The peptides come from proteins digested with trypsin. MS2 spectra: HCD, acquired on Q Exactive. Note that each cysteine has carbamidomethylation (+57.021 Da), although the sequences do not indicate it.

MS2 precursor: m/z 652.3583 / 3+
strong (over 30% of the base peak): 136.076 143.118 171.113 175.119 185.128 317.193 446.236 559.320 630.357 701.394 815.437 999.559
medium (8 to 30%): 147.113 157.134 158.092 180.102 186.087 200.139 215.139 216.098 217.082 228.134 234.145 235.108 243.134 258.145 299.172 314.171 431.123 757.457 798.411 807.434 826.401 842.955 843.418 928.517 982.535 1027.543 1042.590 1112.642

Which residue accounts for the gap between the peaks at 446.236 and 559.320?
Peak-to-peak difference 113.084; matches leucine or isoleucine (L/I), residue mass 113.084.

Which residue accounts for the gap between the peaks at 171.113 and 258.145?
They sit 87.032 apart, and that matches serine (S) (residue mass 87.032).

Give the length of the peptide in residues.
19 residues in total.

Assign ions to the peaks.
ion	m/z
y1 +R	175.12
y3 +AA	317.19
y4 +E	446.24
y5 +I	559.32
y6 +A	630.36
y7 +A	701.39
y8 +N	815.44
y9 +L	928.52
y10 +A	999.56
y11 +L	1112.64
b2 +GI	171.11
b3 +S	258.15
b8	843.42
b10 +LA	1027.54
y1-NH3	158.09
y8-NH3	798.41
y10-NH3	982.54
b8-NH3	826.40
a2	143.12
LA-CO internal	157.13
LA internal	185.13
NA internal	186.09
NL-CO internal	200.14
IE-CO internal	215.14
TN internal	216.10
SE internal	217.08
NL internal	228.13
IE internal	243.13
ALN internal	299.17
AIE internal	314.17

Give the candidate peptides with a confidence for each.
GISEQTNLLALNAAIEAAR, probability 99%

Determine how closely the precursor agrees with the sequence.
Against the calculated m/z of 652.3567, the error is +2.4 ppm.

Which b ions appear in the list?
b2, b3, b8 and b10.